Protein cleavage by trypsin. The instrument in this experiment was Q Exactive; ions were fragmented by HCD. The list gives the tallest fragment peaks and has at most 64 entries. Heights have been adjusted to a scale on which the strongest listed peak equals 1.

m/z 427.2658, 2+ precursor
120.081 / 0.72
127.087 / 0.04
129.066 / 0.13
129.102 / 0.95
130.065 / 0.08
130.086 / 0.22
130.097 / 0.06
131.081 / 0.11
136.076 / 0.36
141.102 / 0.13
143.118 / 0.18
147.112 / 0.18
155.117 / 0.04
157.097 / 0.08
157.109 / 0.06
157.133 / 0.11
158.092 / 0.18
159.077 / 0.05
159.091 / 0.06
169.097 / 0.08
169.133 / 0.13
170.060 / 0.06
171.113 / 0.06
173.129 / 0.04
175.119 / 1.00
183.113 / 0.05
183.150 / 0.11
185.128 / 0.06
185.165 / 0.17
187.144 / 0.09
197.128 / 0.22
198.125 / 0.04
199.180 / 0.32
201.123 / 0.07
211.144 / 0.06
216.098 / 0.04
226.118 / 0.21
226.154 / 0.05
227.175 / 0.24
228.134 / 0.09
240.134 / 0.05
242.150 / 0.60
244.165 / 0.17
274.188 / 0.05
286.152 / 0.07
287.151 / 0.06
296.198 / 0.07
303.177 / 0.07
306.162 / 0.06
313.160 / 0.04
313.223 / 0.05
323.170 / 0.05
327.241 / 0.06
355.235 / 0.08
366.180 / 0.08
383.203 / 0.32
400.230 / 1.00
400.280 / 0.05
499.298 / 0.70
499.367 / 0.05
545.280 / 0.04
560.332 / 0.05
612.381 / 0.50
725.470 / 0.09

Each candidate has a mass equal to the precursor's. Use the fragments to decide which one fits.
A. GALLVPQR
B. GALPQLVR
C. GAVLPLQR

Pick A, GALLVPQR. Count of matched b and y ions: 9 for A, 6 for B and 5 for C.

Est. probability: 99%
Ion assignments: 175.12 (y1), 303.18 (y2), 400.23 (y3), 499.30 (y4), 612.38 (y5), 725.47 (y6), 129.07 (b2), 242.15 (b3), 355.24 (b4), 157.11 (y1-H2O), 158.09 (y1-NH3), 286.15 (y2-NH3), 383.20 (y3-NH3), 327.24 (a4), 157.13 (internal AL-CO), 169.13 (internal VP-CO), 185.13 (internal AL), 197.13 (internal VP), 198.13 (internal PQ-CO), 199.18 (internal LL-CO), 226.12 (internal PQ), 227.18 (internal LL)